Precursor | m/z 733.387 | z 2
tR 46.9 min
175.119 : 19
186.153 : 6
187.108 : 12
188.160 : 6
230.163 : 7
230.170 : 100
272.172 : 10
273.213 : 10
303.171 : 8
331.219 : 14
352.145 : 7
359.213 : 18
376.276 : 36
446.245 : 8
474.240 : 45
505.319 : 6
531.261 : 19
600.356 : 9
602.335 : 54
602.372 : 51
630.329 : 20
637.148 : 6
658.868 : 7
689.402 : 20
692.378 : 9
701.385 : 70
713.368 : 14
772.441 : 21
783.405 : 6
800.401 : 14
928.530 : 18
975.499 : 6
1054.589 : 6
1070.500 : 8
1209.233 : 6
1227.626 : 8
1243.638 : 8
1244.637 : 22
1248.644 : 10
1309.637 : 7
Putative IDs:
1) (+229.16)-EDGVM(+15.99)SPEK(+229.16) - firm
Chemical formula: C56[13C]8H106N12[15N]2O22S
Monoisotopic mass: 1464.7536 Da
Cleavages seen: 8 of 8
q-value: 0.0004
Organism: Mus musculus
Neutral mass: 1464.759 Da
Ions assigned: 376.276 [y(1)], 505.319 [y(2)], 602.372 [y(3)], 689.402 [y(4)], 359.213 [b(1)], 474.240 [b(2)], 531.261 [b(3)], 630.329 [b(4)], 772.441 [y(5)-CH4SO], 928.530 [y(7)-CH4SO], 975.499 [y(7)-NH3], 713.368 [b(5)-CH4SO], 800.401 [b(6)-CH4SO], 331.219 [a(1)], 446.245 [a(2)], 602.335 [a(4)], 701.385 [precursor-CH4SO++], 230.170 [whole tag]

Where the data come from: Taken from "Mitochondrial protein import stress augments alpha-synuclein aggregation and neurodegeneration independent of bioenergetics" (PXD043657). The origin of the sample is Mus musculus. Experimental condition: material: spinal cord, Triton X-100 insoluble fraction; extract: 0.5% Triton X-100 insoluble fraction. For digestion, trypsin was used. Which instrument? Orbitrap Fusion Lumos.